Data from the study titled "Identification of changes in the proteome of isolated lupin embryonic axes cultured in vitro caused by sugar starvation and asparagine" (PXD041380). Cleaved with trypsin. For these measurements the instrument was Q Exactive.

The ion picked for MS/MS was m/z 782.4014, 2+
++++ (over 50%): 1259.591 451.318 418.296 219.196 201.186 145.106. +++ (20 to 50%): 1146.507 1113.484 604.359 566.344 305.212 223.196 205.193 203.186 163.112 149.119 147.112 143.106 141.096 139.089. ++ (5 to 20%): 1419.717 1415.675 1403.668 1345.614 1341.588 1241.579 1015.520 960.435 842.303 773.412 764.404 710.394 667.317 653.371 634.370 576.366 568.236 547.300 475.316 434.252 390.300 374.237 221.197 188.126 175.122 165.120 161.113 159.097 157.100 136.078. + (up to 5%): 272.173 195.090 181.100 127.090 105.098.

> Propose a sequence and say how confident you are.
1. [+304.2054]-IGETC[+45.9877]GSDK[+304.2054] [0.99]

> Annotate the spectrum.
- 451.318: y1
- 566.344: y2
- 653.371: y3
- 710.394: y4
- 960.435: y6
- 1146.507: y8
- 418.296: b1
- 475.316: b2
- 604.359: b3
- 1113.484: b8
- 390.300: a1
- 576.366: a3
- 305.212: tag ion